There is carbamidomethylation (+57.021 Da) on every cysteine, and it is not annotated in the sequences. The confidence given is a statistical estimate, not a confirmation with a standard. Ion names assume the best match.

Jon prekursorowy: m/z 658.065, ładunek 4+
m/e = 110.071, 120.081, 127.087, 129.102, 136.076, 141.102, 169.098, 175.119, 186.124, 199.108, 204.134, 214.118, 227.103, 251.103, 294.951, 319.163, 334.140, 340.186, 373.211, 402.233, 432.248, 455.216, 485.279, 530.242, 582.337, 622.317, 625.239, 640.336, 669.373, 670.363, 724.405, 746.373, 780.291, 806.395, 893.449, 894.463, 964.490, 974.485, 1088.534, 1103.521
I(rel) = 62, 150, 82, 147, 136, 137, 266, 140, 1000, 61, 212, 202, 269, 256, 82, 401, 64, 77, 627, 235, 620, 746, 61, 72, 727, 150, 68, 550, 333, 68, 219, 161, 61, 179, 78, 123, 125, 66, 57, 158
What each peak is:
y1 +R	175.119
y4 +PVN	485.279
y5 +P	582.337
y6 +S	669.373
y8 +SH	893.449
y9 +A	964.490
b2 +NV	214.118
a2	186.124
int FAD	334.140
imm(H)	110.071
imm(F)	120.081
imm(Y)	136.076
Peptide candidates:
1. NVFADQPNKSDATNYASHSPPVNR: 90%
Modified residues: none
Formula: C112H169N35O39
Bonds covered: 7 of 23
From protein: AMSH-like protease (STAMBPL1, Q96FJ0)
Species: Homo sapiens
Precursor neutral mass: 2628.231 Da

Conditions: Sample source (organism): Homo sapiens. These are HCD spectra.